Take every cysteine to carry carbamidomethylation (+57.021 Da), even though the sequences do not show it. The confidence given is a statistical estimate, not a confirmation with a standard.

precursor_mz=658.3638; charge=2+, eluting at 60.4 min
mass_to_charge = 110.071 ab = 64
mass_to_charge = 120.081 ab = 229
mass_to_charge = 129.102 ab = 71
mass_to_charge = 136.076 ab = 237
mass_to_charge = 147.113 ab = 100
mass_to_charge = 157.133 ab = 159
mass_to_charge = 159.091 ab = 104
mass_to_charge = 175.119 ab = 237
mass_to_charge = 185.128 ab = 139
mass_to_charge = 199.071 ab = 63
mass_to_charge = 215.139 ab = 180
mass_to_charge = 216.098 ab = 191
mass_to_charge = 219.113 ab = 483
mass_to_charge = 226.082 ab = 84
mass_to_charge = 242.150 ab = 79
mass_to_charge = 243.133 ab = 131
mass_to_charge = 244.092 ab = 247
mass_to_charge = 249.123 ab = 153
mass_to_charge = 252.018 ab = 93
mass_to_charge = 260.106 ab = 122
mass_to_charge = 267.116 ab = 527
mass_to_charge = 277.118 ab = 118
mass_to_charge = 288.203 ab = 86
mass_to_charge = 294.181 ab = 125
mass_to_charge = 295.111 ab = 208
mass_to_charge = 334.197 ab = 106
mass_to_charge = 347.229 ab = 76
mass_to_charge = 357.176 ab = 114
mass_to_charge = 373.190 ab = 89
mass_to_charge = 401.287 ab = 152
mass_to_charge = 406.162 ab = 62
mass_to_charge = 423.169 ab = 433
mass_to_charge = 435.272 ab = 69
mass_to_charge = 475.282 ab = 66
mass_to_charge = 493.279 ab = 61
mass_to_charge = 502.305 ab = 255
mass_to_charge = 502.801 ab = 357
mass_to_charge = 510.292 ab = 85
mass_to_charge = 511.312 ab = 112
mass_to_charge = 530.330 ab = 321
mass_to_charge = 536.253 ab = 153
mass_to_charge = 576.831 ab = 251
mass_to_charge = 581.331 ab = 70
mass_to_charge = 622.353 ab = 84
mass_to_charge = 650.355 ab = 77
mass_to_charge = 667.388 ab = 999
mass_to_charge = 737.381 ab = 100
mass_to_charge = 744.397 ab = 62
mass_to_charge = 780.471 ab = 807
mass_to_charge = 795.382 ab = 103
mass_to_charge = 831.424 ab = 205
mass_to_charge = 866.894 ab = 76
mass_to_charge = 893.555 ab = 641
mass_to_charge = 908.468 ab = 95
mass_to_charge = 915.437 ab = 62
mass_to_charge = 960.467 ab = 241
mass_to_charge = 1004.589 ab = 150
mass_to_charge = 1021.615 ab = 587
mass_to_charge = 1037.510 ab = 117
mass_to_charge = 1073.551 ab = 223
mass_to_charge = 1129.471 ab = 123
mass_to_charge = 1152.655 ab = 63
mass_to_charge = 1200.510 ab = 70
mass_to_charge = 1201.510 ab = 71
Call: YMQLLHEIIR
Confidence: 99%
Monoisotopic mass: 1314.7118 Da
Precursor error: +0.9 ppm
Share of listed intensity explained: 63%
Neutral mass: 1314.713 Da
Stretches of unproven order: none
Fragment matches: 110.071 is immonium H, 136.076 is immonium Y, 175.119 is y1, 215.139 is internal EI-CO, 242.150 is internal QL, 243.133 is internal EI, 260.106 is internal MQ, 267.116 is a2, 288.203 is y2, 295.111 is b2, 334.197 is y5++, 373.190 is internal MQL, 401.287 is y3, 423.169 is b3, 493.279 is internal LLHE, 502.305 is y8-H2O++, 502.801 is y8-NH3++, 511.312 is y8++, 530.330 is y4, 536.253 is b4, 576.831 is y9++, 650.355 is y5-NH3, 667.388 is y5, 780.471 is y6, 893.555 is y7, 915.437 is b7, 1004.589 is y8-NH3, 1021.615 is y8, 1152.655 is y9

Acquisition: Organism(s): Homo sapiens. The technique used to fragment the peptides was HCD.